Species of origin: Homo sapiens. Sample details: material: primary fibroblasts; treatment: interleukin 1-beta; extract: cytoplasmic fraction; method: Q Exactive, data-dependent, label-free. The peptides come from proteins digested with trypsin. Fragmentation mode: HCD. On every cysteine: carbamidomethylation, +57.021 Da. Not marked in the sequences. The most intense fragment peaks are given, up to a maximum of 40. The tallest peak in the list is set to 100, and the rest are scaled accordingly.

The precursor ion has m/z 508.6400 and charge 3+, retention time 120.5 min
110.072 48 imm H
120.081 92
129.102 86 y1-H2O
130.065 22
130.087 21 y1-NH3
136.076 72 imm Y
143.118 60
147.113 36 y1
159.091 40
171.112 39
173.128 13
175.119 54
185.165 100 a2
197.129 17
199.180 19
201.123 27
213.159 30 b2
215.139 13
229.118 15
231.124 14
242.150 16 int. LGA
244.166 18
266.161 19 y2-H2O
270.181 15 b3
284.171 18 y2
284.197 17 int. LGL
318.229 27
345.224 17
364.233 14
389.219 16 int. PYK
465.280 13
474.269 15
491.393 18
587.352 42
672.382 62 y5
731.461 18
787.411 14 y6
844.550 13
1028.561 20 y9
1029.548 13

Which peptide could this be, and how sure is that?
VLGLLGALDPYKHK
How sure: 0.90
Competing matches: none